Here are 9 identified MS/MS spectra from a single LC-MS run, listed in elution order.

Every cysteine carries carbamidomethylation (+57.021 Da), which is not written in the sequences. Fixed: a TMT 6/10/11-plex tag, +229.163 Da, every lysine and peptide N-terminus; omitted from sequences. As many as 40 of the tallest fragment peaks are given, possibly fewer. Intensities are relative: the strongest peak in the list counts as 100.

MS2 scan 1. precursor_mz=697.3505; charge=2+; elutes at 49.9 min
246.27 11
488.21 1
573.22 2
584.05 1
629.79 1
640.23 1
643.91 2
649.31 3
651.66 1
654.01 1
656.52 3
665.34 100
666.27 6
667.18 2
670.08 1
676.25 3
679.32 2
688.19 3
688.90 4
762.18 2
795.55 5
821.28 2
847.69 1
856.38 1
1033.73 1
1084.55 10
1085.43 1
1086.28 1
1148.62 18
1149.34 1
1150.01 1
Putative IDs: {"SGNM[Oxidation]GEVIDAR": "probable"}
Ion assignments:
y2: 246.27
precursor-H2O^2: 688.19
b6: 821.28
b9: 1148.62

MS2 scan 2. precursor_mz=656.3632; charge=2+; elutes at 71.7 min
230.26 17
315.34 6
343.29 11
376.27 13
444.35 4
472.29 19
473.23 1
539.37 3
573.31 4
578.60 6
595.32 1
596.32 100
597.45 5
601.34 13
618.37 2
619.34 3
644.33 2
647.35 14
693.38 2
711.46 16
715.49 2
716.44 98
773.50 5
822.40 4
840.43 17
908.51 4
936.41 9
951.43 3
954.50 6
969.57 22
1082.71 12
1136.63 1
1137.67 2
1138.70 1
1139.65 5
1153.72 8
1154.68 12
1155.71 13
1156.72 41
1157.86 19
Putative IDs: {"LEEDGYK": "secure"}
Ion assignments:
a1: 315.34
b1: 343.29
y1: 376.27
a2: 444.35
b2: 472.29
b2 13C: 473.23
y2: 539.37
a3: 573.31
y3: 596.32
y3 13C: 597.45
b3: 601.34
precursor-H2O^2: 647.35
y4-H2O: 693.38
y4: 711.46
b4: 716.44
b5: 773.50
y5-H2O: 822.40
y5: 840.43
a6: 908.51
b6: 936.41
y6-H2O: 951.43
y6: 969.57

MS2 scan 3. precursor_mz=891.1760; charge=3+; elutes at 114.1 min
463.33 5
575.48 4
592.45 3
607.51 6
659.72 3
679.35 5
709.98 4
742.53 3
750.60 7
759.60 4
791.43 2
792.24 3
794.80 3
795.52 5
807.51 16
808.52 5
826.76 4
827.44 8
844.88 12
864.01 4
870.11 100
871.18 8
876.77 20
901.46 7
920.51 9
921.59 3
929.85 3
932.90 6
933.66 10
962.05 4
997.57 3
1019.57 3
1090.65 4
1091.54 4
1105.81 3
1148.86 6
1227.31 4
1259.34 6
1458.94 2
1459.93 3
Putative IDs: {"M[Oxidation]NAFFKPATVAVIGASESK": "secure"}
Ion assignments:
y2: 463.33
y3: 592.45
b6^2: 607.51
y4: 679.35
b10^2: 791.43
y6: 807.51
y6 13C: 808.52
b12^2: 876.77
y7: 920.51
y7 13C: 921.59
y8: 1019.57
y9: 1090.65
y13: 1458.94
y13 13C: 1459.93

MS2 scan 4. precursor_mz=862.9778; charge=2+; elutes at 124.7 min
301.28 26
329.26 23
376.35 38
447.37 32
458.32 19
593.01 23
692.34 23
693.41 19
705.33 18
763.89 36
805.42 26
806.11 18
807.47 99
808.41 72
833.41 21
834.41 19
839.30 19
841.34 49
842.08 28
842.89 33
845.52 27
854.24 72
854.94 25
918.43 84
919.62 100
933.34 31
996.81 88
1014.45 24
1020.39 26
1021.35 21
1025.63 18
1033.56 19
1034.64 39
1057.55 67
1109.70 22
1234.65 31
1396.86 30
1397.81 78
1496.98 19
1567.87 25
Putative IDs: {"VYTVDLTSPMTLR": "secure"}
Ion assignments:
a1: 301.28
b1: 329.26
b4: 692.34
y7: 805.42
b5: 807.47
precursor-H2O^2: 854.24
precursor-NH3^2: 854.94
y8: 918.43
y9: 1033.56
y12: 1396.86

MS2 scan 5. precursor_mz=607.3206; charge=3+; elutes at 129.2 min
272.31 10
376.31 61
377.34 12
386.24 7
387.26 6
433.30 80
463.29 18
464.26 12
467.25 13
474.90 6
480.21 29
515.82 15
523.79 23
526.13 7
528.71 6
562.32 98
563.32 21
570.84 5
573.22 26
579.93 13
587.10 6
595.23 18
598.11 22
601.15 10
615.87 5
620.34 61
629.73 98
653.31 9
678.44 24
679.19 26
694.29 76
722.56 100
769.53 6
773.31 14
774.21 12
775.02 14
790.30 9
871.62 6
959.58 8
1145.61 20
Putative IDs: {"EADDLWADIEGK": "secure"}
Ion assignments:
y1: 376.31
y1 13C: 377.34
y2: 433.30
b6^2: 480.21
y3: 562.32
y3 13C: 563.32
b8^2: 573.22
b9^2: 629.73
b10^2: 694.29
y11-H2O^2 or b11^2: 722.56
b5: 773.31
b6: 959.58
b8: 1145.61

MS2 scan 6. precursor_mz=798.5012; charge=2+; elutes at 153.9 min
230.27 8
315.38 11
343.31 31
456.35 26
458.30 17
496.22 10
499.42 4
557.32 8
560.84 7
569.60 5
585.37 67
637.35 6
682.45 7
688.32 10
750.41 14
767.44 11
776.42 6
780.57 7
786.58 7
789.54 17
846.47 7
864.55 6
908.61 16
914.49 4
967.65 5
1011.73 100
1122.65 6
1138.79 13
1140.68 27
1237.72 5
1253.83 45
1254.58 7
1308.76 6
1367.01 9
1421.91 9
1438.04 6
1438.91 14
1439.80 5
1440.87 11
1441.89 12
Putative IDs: {"LLEPLLTEVALR": "secure"}
Ion assignments:
a1: 315.38
b1: 343.31
b2: 456.35
y4: 458.30
a3: 557.32
b3: 585.37
b4: 682.45
y6: 688.32
a5: 767.44
precursor-H2O^2: 789.54
b6: 908.61
y8: 914.49
y9: 1011.73
y10-H2O: 1122.65
b8: 1138.79
y10: 1140.68
b9: 1237.72
y11: 1253.83
b10: 1308.76
b11: 1421.91

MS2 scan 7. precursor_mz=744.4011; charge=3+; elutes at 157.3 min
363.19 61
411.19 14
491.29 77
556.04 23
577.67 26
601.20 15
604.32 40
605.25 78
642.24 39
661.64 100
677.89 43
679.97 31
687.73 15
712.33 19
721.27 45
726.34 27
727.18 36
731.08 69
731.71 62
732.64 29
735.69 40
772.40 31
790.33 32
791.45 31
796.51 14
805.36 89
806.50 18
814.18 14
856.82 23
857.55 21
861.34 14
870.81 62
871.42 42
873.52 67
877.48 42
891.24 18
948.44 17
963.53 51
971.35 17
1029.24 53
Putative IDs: {"LGGLAMTPALEASWLQGMR": "probable"}
Ion assignments:
y3: 363.19
y4: 491.29
b10^2: 577.67
y5: 604.32
b11^2: 642.24
b12^2: 677.89
y12^2: 679.97
b13-H2O^2: 712.33
b13^2: 721.27
b6 or y6-H2O: 772.40
y6: 790.33
b15^2: 870.81
b7: 873.52
y7: 877.48
y8: 948.44
b17^2: 963.53
b18^2: 1029.24

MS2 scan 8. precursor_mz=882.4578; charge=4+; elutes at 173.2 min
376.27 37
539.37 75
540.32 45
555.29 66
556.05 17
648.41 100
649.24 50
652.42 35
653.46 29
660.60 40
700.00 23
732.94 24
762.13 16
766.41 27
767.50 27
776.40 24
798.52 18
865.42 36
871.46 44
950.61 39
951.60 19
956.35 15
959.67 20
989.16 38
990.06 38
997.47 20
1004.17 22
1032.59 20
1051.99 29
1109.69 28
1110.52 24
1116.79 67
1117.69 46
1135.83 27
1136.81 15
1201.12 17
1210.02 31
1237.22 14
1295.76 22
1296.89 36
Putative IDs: {"FLYLLAGQCPASPDNESDPLPSCLLYK": "probable"}
Ion assignments:
y1: 376.27
y2: 539.37
y7^2: 555.29
y3: 652.42
y9^2: 660.60
b4: 766.41
b6: 950.61
b6 13C: 951.60
y15^2: 989.16
y16^2: 1032.59
y7: 1109.69
y7 13C: 1110.52
y18^2: 1116.79
b8: 1135.83
b8 13C: 1136.81
b20^2: 1210.02
b9: 1295.76

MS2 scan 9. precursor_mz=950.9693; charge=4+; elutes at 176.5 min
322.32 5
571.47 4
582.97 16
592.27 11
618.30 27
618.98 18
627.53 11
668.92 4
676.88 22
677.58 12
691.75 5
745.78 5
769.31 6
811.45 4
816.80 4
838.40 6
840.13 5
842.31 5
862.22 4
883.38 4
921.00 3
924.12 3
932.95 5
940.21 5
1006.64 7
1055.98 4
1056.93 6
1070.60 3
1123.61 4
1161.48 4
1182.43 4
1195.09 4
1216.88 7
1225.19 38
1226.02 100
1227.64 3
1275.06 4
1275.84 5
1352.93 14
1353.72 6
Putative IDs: {"VAFGSFDQTAVPVCTLPQYAYDVTTAAM[Oxidation]QTFR": "probable"}
Ion assignments:
y2: 322.32
y10^2: 571.47
b9-H2O^2: 582.97
b9^2: 592.27
b10^2: 627.53
b11^2: 676.88
y6: 769.31
b6: 838.40
y16^2: 940.21
y10-H2O: 1123.61
y21^2: 1225.19
b11: 1352.93

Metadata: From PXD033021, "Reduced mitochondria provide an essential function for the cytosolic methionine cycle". Source species: Paratrimastix pyriformis. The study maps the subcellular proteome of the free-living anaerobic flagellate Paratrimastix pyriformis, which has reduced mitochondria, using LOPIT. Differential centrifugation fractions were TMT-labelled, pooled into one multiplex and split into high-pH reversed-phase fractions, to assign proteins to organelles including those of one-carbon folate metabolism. The sample: material: cells; tmt channels: differential centrifugation subcellular fractions (LOPIT). The digestion used trypsin. Spectra from Orbitrap Fusion, fragmentation method CID. Fragment tolerance: 0.5 m/z.